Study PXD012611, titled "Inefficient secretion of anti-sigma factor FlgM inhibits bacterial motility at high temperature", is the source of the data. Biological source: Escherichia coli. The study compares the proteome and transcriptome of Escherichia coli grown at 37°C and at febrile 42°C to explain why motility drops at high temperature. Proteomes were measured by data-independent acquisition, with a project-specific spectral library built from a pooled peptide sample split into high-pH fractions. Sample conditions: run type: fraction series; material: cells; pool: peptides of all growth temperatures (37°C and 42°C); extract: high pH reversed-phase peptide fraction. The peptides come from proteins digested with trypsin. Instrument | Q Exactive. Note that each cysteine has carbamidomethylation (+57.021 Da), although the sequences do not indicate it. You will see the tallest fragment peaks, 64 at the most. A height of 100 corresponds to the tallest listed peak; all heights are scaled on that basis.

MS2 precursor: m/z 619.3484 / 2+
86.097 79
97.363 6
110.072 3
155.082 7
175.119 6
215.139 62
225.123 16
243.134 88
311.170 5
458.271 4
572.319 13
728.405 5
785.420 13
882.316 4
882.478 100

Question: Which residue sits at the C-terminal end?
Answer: Residue: arginine (R).

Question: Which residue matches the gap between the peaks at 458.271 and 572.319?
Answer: A gap of 114.048 fits asparagine (N), residue mass 114.043.

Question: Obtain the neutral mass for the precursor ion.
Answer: 1236.682 Da, found by subtracting 1.00728 from the m/z and multiplying the difference by 2.

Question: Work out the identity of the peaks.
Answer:
- y1 +R, 175.119
- y4 +SPV, 458.271
- y5 +N, 572.319
- y7 +GV, 728.405
- y8 +G, 785.420
- y9 +P, 882.478
- b2 +EL, 243.134
- b2-H2O, 225.123
- a2, 215.139
- internal PG, 155.082
- internal PGGV, 311.170
- immonium L/I, 86.097

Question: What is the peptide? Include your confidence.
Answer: ELIPGGVNSPVR, 99%

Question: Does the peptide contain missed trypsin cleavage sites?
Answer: None were missed.

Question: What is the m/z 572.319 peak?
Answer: m/z: 572.319 | Ion: y5 | Description: the last 5 residues (NSPVR), charge 1+

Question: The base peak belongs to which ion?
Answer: m/z 882.478 = y9; the last 9 residues (PGGVNSPVR), charge 1+.

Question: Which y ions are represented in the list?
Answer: y1, y4, y5, y7, y8 and y9.